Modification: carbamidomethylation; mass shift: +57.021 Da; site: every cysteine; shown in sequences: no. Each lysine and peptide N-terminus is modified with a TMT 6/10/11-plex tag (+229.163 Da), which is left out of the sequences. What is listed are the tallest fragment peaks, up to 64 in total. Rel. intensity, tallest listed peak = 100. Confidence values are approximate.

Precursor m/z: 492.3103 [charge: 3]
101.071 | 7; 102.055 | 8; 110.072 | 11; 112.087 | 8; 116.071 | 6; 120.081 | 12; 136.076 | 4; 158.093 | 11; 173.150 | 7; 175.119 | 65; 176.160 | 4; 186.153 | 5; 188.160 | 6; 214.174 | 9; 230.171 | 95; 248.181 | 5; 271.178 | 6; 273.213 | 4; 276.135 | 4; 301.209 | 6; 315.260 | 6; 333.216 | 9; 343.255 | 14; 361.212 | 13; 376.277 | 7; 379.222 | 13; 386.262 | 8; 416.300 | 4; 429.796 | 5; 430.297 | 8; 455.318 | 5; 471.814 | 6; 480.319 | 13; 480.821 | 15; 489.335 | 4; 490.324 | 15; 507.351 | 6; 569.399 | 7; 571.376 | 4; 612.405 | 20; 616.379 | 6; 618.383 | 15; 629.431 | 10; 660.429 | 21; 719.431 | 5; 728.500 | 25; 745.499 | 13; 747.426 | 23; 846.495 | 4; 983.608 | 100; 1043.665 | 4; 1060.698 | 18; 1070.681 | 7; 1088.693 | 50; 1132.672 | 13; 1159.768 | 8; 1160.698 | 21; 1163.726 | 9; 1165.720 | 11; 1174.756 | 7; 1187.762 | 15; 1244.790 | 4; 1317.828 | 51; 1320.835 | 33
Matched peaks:
imm Q	101.07
imm E	102.06
imm R-NH3	112.09
imm F	120.08
y1-NH3+	158.09
y1+	175.12
cleaved tag	230.17
a1+	315.26
b1+	343.26
b2+	490.32
y3-NH3+	612.41
b3+	618.38
y3+	629.43
a4+	719.43
y4+	728.50
b4+	747.43
b5+	846.50
y7+	1132.67
Ranking:
  LFQEVPKR (99%)
Calculated mass: 1473.9073 Da | Error: +1.2 ppm | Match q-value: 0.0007 | From protein: Homeobox protein cut-like 1 (CUX1, P39880) | Measured neutral mass: 1473.909 Da

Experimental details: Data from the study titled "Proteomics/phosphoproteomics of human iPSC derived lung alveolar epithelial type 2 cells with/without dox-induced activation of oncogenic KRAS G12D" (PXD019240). Species of origin: Homo sapiens. The sample: strain: iPSC line with NKX2-1 GFP and SFTPC tdTomato reporters; material: iPSC-derived alveolar epithelial type 2 cells; genotype: doxycycline-inducible KRAS G12D in AAVS1; extract: whole proteome; tmt mix: doxycycline vs vehicle. Digestion protease: trypsin. Instrument for these spectra: Q Exactive HF-X. Multiply charged fragments may be listed at their singly charged m/z, since the data were charge-deconvoluted.